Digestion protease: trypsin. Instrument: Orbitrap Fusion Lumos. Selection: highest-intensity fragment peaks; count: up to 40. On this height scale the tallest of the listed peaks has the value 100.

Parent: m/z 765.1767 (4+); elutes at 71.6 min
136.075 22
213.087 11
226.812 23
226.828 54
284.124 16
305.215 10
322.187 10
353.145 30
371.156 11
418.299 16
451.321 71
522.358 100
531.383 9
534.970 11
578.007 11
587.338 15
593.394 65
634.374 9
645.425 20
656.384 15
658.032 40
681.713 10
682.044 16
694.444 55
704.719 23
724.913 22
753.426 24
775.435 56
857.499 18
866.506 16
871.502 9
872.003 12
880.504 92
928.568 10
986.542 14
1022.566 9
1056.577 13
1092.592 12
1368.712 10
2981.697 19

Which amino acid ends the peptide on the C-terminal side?
K, lysine.

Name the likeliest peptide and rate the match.
[+304.2071]-IINITSVHEHTPLPDASAYTAAK[+304.2071]
Probability: 0.99

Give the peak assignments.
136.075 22 immonium Y
213.087 11 internal-PD
226.812 23 unknown
226.828 54 unknown
284.124 16 internal-PDA
305.215 10 intact tag
322.187 10 unknown
353.145 30 unknown
371.156 11 internal-PDAS
418.299 16 b1
451.321 71 y1
522.358 100 y2
531.383 9 b2
534.970 11 unknown
578.007 11 unknown
587.338 15 b13³⁺
593.394 65 y3
634.374 9 unknown
645.425 20 b3
656.384 15 b9²⁺
658.032 40 b15³⁺
681.713 10 b16³⁺
682.044 16 b16³⁺ 13C
694.444 55 y4
704.719 23 unknown
724.913 22 b10²⁺
753.426 24 unknown
775.435 56 b11²⁺
857.499 18 y5
866.506 16 unknown
871.502 9 b13-H2O²⁺
872.003 12 b13-H2O²⁺ 13C
880.504 92 b13²⁺
928.568 10 b6-H2O
986.542 14 b15²⁺
1022.566 9 unknown
1056.577 13 unknown
1092.592 12 b18-NH3²⁺
1368.712 10 unknown
2981.697 19 unknown

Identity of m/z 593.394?
m/z 593.394 represents y3, namely the last 3 residues (AAK), charge 1+.

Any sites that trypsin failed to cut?
No missed cleavages.

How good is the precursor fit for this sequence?
That is an error of -0.5 ppm, since the calculated m/z is 765.1771.